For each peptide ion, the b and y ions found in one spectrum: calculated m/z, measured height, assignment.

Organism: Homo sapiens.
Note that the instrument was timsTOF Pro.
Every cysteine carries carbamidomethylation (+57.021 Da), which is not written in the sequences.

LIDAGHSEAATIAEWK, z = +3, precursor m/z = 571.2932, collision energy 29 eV
333.192;20 y2
462.235;24 y3
533.272;34 y4
621.809;88 y11^2
646.356;41 y5
650.320;39 y12^2
743.352;100 y14^2
747.404;19 y6
799.894;51 y15^2
818.441;24 y7
889.478;17 y8
894.432;29 b9
965.469;53 b10
1018.520;31 y9
1066.516;19 b11
1105.552;19 y10

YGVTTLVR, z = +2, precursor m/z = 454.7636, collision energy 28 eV
274.187;20 y2
387.271;58 y3
488.319;43 y4
589.367;84 y5
688.435;35 y6
745.457;100 y7

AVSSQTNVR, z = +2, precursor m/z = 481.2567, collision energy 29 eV
388.230;38 y3
489.278;23 y4
617.337;28 y5
704.369;100 y6
791.401;86 y7
890.469;20 y8

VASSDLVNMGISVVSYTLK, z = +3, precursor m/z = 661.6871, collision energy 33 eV
181.126;5 y3^2
524.308;52 y4
573.288;55 b6
611.340;41 y5
656.352;53 y12^2
672.356;41 b7
710.408;100 y6
786.399;40 b8
809.477;33 y7
896.509;52 y8
974.461;5 b10
1009.593;30 y9
1066.614;47 y10
1197.655;37 y11
1311.698;71 y12
1410.766;55 y13